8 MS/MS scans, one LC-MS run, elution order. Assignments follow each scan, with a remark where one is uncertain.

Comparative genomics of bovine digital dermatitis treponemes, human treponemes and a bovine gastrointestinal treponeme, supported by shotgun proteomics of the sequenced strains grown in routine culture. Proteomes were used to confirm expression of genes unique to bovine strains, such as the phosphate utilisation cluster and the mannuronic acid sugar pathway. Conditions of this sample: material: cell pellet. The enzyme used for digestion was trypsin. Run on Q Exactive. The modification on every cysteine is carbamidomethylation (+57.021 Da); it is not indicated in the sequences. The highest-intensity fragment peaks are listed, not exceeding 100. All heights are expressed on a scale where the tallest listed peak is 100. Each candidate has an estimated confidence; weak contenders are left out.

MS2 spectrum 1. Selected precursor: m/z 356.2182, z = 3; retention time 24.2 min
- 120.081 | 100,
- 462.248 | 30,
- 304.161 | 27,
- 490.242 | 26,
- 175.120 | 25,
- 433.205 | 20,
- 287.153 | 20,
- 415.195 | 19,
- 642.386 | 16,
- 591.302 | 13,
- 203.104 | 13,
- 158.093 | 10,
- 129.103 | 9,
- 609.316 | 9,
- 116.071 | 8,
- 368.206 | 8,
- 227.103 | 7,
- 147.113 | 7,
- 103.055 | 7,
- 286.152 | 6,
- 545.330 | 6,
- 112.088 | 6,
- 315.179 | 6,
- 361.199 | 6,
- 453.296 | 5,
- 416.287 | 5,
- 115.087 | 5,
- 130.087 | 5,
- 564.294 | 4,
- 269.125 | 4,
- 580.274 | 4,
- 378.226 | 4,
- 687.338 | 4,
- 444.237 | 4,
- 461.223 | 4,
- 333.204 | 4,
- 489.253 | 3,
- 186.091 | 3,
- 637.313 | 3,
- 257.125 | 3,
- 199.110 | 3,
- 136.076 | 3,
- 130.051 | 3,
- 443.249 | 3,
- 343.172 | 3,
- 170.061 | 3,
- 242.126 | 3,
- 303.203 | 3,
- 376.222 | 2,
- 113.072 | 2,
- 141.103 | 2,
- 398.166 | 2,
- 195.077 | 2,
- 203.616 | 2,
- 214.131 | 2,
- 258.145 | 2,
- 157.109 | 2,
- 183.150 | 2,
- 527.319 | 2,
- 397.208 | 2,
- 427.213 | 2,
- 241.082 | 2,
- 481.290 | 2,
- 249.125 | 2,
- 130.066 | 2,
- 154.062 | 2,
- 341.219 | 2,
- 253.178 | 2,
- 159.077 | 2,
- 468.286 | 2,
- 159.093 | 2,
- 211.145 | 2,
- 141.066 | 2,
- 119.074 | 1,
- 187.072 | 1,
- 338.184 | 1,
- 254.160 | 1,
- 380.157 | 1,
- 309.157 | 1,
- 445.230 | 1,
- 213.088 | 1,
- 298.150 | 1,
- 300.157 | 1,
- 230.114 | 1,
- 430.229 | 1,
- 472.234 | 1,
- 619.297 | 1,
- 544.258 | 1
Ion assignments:
- 147.113: y(1) +K
- 376.222: y(3) +TQ
- 254.160: b(2) +RP
- 368.206: b(3) +N
- 481.290: b(4) +L
- 129.103: y(1)-H2O
- 130.087: y(1)-NH3
- 258.145: y(2)-NH3
- 341.219: y(6)-H2O++
- 453.296: a(4)
- 112.088: imm R-NH3
Proposed peptide: RPNLPITQK (confidence 90%)
Mods: none; Mass error: +3.1 ppm; Intensity explained: 9%; Protein: OmpA-like domain-containing protein (HMPREF9195_00885, A0AA87NSX2); Location: 926-934; Neutral mass: 1065.633 Da
Probably co-isolated: FRGEFEER, charge 3, m/z 357.17; its peaks: y(1) 175.120, y(2) 304.161, b(3) 361.199, y(3) 433.205, b(4) 490.242, y(4) 580.274, b(5) 637.313

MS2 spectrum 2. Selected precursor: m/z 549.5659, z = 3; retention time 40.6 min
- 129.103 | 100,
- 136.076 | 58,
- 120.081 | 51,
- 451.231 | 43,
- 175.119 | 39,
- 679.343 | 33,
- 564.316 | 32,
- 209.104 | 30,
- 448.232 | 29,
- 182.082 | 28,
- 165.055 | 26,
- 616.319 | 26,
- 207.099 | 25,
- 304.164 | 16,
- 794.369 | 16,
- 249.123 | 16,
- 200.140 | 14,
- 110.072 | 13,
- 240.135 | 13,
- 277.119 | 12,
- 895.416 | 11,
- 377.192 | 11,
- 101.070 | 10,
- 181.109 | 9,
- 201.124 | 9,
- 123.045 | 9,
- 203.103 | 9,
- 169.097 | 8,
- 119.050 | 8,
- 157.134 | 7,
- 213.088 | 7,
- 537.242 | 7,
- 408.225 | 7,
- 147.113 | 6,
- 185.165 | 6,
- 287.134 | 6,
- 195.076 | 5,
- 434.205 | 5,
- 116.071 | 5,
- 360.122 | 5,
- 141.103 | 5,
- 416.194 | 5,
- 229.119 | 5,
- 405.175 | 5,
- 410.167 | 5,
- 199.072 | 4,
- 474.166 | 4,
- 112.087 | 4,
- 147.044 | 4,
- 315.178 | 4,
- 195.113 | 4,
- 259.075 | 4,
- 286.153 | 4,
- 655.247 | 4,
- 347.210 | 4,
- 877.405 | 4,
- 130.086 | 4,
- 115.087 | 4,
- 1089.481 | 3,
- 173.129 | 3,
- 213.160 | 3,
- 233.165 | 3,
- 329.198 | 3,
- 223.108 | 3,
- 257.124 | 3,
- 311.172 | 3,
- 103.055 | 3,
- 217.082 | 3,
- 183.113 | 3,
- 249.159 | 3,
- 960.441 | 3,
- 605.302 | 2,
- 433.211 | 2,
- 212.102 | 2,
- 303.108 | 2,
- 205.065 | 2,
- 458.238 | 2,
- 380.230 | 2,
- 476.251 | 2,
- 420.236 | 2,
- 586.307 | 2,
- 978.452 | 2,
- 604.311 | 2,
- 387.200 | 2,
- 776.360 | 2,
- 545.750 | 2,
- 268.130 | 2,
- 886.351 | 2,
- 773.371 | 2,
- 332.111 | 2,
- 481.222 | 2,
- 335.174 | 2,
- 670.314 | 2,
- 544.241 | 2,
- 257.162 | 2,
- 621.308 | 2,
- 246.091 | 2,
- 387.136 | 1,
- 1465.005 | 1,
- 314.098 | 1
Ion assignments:
- 182.082: y(1) +Y
- 209.104: b(2) +HA
- 377.192: b(4) +PA
- 448.232: b(5) +A
- 616.319: b(7) +PA
- 1089.481: b(12)
- 181.109: a(2)
- 420.236: a(5)
- 240.135: internal-APA
- 246.091: internal-GGM
- 311.172: internal-APAA
- 360.122: internal-PDM(ox)
- 408.225: internal-PAAPA
- 474.166: internal-PDM(ox)GG
- 110.072: imm H
- 136.076: imm Y
Proposed peptide: HAPAAPAPDM(ox)GGMGGMY (confidence 60%) / HAPAAPAPDMGGM(ox)GGMY (confidence 15%) / HAPAAPAPDMGGMGGM(ox)Y (confidence 10%)
Protein: Chaperonin GroEL (groEL, A0AA87TFM2); Location: 528-544; Neutral mass: 1645.676 Da

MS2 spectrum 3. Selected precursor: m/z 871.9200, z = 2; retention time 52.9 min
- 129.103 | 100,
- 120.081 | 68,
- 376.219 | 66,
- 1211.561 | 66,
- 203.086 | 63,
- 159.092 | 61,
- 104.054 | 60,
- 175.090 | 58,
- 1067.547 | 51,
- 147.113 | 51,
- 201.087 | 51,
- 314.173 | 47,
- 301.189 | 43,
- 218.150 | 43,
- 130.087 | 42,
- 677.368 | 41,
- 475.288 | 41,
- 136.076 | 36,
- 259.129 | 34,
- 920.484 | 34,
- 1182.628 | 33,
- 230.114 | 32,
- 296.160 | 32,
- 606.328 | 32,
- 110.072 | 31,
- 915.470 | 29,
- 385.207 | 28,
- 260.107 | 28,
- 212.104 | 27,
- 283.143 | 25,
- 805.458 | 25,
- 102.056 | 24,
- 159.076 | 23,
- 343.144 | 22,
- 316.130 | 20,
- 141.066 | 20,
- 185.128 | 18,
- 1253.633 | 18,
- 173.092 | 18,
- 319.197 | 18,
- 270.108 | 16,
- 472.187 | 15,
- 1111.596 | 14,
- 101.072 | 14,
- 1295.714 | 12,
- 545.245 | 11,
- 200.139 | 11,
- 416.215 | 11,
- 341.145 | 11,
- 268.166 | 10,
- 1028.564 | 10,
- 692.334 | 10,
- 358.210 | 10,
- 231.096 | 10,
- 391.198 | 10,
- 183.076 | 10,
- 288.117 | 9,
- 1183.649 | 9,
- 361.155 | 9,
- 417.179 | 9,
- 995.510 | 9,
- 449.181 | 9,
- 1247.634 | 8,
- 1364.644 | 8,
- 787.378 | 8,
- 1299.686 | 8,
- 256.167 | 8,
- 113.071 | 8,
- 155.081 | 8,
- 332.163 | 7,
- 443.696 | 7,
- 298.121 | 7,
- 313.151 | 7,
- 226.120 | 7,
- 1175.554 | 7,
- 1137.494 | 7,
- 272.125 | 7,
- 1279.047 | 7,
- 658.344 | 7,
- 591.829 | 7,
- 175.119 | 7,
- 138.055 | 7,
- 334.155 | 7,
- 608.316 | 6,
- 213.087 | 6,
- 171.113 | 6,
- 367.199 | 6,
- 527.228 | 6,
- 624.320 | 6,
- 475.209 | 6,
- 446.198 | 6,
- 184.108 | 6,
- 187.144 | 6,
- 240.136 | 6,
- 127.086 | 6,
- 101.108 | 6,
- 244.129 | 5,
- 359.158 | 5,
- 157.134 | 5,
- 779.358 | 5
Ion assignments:
- 147.113: y(1) +K
- 218.150: y(2) +A
- 319.197: y(3) +T
- 376.219: y(4) +G
- 475.288: y(5) +V
- 606.328: y(6) +M
- 677.368: y(7) +A
- 805.458: y(8) +K
- 920.484: y(9) +D
- 1067.547: y(10) +F
- 1253.633: y(11) +W
- 203.086: b(2) +MA
- 260.107: b(3) +G
- 361.155: b(4) +T
- 1137.494: b(10)
- 129.103: y(1)-H2O
- 130.087: y(1)-NH3
- 200.139: y(2)-H2O
- 301.189: y(3)-H2O
- 358.210: y(4)-H2O
- 343.144: b(4)-H2O
- 472.187: b(5)-H2O
- 175.090: a(2)
- 141.066: internal-GT-H2O
- 155.081: internal-TA-H2O
- 159.076: internal-GT
- 173.092: internal-TA
- 212.104: internal-AGT-H2O
- 213.087: internal-TE-H2O
- 230.114: internal-AGT
- 231.096: internal-TE
- 244.129: internal-DK
- 270.108: internal-GTE-H2O
- 288.117: internal-GTE
- 298.121: internal-EW-H2O
- 316.130: internal-EW
- 334.155: internal-WF
- 359.158: internal-AGTE
- 391.198: internal-FDK
- 417.179: internal-TEW
- 449.181: internal-WFD
- 101.108: imm K
- 102.056: imm E
- 104.054: imm M
- 120.081: imm F
- 159.092: imm W
Proposed peptide: MAGTEWFDKAMVGTAK (confidence 99%)
Mods: none; Mass error: +5.0 ppm; Intensity explained: 63%; Protein: Multiple sugar transport system substrate-binding protein (HMPREF9195_01391, A0AA87NRL8); Location: 213-228; Neutral mass: 1741.825 Da
Probably co-isolated: EALAIAM(ox)IKELEDGPK, charge 2, m/z 872.47; its peaks: b(2) 201.087, b(3) 314.173, b(4) 385.207, y(4) 416.215, y(6) 658.344, y(7) 787.378, y(9) 1028.564

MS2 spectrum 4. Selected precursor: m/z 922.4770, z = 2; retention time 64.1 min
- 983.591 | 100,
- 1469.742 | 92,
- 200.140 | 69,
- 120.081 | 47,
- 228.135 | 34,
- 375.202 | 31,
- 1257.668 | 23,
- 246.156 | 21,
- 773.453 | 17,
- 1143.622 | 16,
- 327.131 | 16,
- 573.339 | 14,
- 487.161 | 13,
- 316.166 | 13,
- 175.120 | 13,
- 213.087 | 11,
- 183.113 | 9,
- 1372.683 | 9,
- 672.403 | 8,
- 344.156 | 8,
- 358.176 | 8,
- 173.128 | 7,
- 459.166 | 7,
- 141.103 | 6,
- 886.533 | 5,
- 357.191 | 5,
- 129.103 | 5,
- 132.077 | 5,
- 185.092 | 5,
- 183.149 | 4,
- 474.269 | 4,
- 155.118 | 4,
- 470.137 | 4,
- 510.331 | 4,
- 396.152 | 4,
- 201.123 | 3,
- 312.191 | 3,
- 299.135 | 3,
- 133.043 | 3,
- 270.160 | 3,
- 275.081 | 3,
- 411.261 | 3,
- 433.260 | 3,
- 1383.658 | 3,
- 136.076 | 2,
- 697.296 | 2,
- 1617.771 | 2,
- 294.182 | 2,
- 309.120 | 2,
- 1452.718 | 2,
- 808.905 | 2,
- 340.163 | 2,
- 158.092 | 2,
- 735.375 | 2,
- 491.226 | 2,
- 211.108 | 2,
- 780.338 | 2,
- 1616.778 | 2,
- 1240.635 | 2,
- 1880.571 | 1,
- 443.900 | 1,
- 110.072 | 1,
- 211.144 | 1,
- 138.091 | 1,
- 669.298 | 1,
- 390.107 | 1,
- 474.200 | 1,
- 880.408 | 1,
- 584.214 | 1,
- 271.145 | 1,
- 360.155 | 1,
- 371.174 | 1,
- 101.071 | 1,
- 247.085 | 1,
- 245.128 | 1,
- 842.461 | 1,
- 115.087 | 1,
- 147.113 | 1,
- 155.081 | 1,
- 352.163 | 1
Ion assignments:
- 175.120: y(1) +R
- 246.156: y(2) +A
- 474.269: y(4) +VE
- 573.339: y(5) +V
- 672.403: y(6) +V
- 773.453: y(7) +T
- 886.533: y(8) +I
- 983.591: y(9) +P
- 1143.622: y(10) +C
- 1257.668: y(11) +N
- 1372.683: y(12) +D
- 735.375: y(13)++ +P
- 808.905: y(14)++ +F
- 228.135: b(2) +NL
- 375.202: b(3) +F
- 1469.742: b(13)
- 158.092: y(1)-NH3
- 1240.635: y(11)-NH3
- 211.108: b(2)-NH3
- 357.191: b(3)-H2O
- 358.176: b(3)-NH3
- 1452.718: b(13)-NH3
- 200.140: a(2)
- 173.128: internal-TV-CO
- 183.113: internal-TV-H2O
- 183.149: internal-PI-CO
- 185.092: internal-PD-CO
- 201.123: internal-TV
- 211.144: internal-PI
- 213.087: internal-PD
- 245.128: internal-FP
- 247.085: internal-NC-CO
- 275.081: internal-NC
- 294.182: internal-PIT-H2O
- 312.191: internal-PIT
- 327.131: internal-PDN
- 360.155: internal-FPD
- 371.174: internal-CPI
- 390.107: internal-DNC
- 411.261: internal-PITV
- 474.200: internal-FPDN
- 487.161: internal-PDNC
- 510.331: internal-PITVV
- 584.214: internal-PDNCP
- 697.296: internal-PDNCPI
- 120.081: imm F
- 133.043: imm C(cam)
Proposed peptide: NLFPDNCPITVVVEAR (confidence 99%)
Mods: only the fixed ones; Mass error: +5.2 ppm; Intensity explained: 87%; Protein: Diaminopropionate ammonia-lyase (HMPREF9195_01607, A0AA87TG86); Location: 250-265; Neutral mass: 1842.939 Da

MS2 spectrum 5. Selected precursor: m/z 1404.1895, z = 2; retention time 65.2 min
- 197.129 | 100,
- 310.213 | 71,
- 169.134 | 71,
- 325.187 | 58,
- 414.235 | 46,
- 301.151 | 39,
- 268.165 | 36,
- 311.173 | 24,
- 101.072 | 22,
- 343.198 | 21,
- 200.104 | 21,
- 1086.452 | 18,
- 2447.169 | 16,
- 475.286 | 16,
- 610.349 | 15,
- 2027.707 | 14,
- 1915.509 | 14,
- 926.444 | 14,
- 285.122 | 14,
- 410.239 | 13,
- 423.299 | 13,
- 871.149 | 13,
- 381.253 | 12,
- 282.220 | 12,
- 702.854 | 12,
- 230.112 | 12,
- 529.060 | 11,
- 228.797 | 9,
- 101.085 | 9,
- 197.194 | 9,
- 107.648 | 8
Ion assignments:
- 475.286: y(4)
- 926.444: y(8)
- 1086.452: y(9) +C
- 343.198: b(3) +LTQ
- 414.235: b(4) +A
- 610.349: b(6) +PV
- 2447.169: y(22)-H2O
- 197.129: b(2)-H2O
- 325.187: b(3)-H2O
- 268.165: internal-APV
- 301.151: internal-TQA
- 310.213: internal-PVI
- 311.173: internal-PVN
- 410.239: internal-PVNV
- 101.072: imm Q
Proposed peptide: LTQAPVIPVNVTDMQNCFSGCTNLK (confidence 90%)
Mods: only the fixed ones; Mass error: +6.9 ppm; Intensity explained: 67%; Protein: Leucine rich repeat-containing protein (HMPREF9195_00180, A0AA87TG20); Location: 216-240; Neutral mass: 2806.364 Da

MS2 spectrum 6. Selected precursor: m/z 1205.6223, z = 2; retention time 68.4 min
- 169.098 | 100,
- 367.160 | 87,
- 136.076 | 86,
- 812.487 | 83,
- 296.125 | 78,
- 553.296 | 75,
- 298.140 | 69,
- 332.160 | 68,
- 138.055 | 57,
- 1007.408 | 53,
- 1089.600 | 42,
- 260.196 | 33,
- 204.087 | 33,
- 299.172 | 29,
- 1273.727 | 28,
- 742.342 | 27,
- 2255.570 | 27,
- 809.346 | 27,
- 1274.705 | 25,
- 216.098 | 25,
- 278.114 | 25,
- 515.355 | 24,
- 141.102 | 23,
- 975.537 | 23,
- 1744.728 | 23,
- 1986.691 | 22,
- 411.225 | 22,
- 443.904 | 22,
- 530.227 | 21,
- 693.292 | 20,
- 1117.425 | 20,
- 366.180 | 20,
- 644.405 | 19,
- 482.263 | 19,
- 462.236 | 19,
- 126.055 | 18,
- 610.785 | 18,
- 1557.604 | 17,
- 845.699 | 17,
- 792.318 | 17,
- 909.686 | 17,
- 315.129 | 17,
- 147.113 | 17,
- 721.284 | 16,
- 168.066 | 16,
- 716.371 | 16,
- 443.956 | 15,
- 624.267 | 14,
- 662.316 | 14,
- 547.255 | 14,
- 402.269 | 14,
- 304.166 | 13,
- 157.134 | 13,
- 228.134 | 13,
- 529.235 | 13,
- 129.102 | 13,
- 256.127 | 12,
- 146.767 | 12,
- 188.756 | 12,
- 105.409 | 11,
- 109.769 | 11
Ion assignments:
- 147.113: y(1) +K
- 260.196: y(2) +I
- 402.269: y(4) +AA
- 515.355: y(5) +L
- 644.405: y(6) +E
- 812.487: y(8) +PA
- 975.537: y(9) +Y
- 1089.600: y(10) +N
- 1273.727: y(12) +AI
- 216.098: b(2) +QS
- 547.255: b(5) +PAY
- 129.102: y(1)-H2O
- 296.125: b(3)-NH3
- 366.180: b(4)-H2O
- 367.160: b(4)-NH3
- 529.235: b(5)-H2O
- 530.227: b(5)-NH3
- 693.292: b(6)-NH3
- 1007.408: b(9)-NH3
- 256.127: internal-SPA
- 298.140: internal-PAE
- 299.172: internal-NAI
- 315.129: internal-ENA
- 332.160: internal-PAY
- 411.225: internal-PAEL
- 462.236: internal-AINY
- 482.263: internal-PAELA
- 553.296: internal-PAELAA
- 624.267: internal-PAYYE
- 136.076: imm Y
Proposed peptide: QSPAYYENAIAINYPAELAAIK (confidence 99%)
Mods: none; Mass error: +3.5 ppm; Intensity explained: 60%; Protein: Peptidase S9 prolyl oligopeptidase catalytic domain-containing protein (HMPREF9195_01366, A0AA87NQJ8); Location: 200-221; Neutral mass: 2409.230 Da

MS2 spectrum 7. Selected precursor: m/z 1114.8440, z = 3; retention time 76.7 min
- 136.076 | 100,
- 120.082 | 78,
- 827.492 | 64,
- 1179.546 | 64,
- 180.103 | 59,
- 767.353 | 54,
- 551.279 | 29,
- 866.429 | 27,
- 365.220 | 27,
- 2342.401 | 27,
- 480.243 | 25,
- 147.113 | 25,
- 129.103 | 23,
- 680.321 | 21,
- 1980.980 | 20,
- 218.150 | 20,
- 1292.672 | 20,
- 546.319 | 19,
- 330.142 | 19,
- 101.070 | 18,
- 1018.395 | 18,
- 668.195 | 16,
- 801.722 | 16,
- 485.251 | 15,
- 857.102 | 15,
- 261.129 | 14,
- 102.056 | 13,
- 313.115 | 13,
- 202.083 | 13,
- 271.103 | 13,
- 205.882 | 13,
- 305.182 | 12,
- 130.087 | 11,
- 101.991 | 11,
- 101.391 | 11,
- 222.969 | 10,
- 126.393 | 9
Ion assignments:
- 147.113: y(1) +K
- 218.150: y(2) +A
- 365.220: y(3) +F
- 480.243: y(4) +D
- 551.279: y(5) +A
- 680.321: y(6) +E
- 767.353: y(7) +S
- 866.429: y(8) +V
- 1179.546: y(11) +GQQ
- 1292.672: y(12) +L
- 261.129: b(2) +IM(ox)
- 129.103: y(1)-H2O
- 130.087: y(1)-NH3
- 202.083: internal-SN
- 330.142: internal-SNQ
- 101.070: imm Q
- 102.056: imm E
- 120.082: imm F
- 136.076: imm Y
Proposed peptide: IM(ox)DSEVNNYFTEYVSNQLGQQVSEADFAK (confidence 90%)
Mods: oxidation on M2; Mass error: +2.0 ppm; Intensity explained: 63%; Protein: PpiC domain-containing protein (HMPREF9195_00652, A0AA87NS34); Location: 88-116; Neutral mass: 3341.510 Da

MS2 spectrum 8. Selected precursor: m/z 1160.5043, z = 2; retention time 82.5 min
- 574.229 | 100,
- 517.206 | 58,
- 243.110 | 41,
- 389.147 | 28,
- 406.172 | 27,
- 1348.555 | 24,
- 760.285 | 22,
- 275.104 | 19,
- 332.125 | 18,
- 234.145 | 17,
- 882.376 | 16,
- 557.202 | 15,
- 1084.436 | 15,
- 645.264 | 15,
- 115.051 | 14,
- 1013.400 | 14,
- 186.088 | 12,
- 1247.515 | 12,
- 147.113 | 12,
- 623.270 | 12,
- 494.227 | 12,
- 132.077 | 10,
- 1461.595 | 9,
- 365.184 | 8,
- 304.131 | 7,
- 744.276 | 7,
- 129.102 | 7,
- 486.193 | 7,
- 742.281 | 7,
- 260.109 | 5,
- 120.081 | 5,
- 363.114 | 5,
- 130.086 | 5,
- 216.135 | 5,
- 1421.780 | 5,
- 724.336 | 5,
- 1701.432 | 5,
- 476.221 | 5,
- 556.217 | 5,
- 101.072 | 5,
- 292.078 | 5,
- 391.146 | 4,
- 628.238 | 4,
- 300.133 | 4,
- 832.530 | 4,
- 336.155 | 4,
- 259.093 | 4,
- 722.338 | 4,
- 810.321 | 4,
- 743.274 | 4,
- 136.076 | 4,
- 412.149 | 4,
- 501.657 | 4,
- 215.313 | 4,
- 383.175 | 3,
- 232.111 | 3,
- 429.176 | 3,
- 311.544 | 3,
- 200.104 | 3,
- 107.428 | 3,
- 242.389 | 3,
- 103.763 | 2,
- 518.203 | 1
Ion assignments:
- 147.113: y(1) +K
- 234.145: y(2) +S
- 365.184: y(3) +M
- 494.227: y(4) +E
- 623.270: y(5) +E
- 722.338: y(6) +V
- 882.376: y(7) +C
- 1013.400: y(8) +M
- 1084.436: y(9) +A
- 1247.515: y(10) +Y
- 1348.555: y(11) +T
- 275.104: b(2) +(pyro)-QY
- 332.125: b(3) +G
- 389.147: b(4) +G
- 517.206: b(5) +Q
- 574.229: b(6) +G
- 645.264: b(7) +A
- 760.285: b(8) +D
- 129.102: y(1)-H2O
- 130.086: y(1)-NH3
- 216.135: y(2)-H2O
- 476.221: y(4)-H2O
- 556.217: b(6)-H2O
- 557.202: b(6)-NH3
- 628.238: b(7)-NH3
- 742.281: b(8)-H2O
- 743.274: b(8)-NH3
- 304.131: a(3)
- 115.051: internal-GG
- 186.088: internal-GQ
- 232.111: internal-CV-CO
- 243.110: internal-GGQ
- 259.093: internal-EE
- 260.109: internal-CV
- 292.078: internal-MC
- 300.133: internal-GGQG
- 336.155: internal-TYA
- 363.114: internal-AMC
- 391.146: internal-MCV
- 406.172: internal-YGGQ
- 101.072: imm Q
- 136.076: imm Y
Proposed peptide: (pyro)-QYGGQGADVLTYAMCVEEMSK (confidence 99%)
Mods: cyclisation to pyroglutamate on the N-terminus; Mass error: +3.6 ppm; Intensity explained: 87%; Protein: Cyclohex-1-ene-1-carbonyl-CoA dehydrogenase (HMPREF9195_00088, A0AA87THK4); Location: 58-78; Neutral mass: 2318.994 Da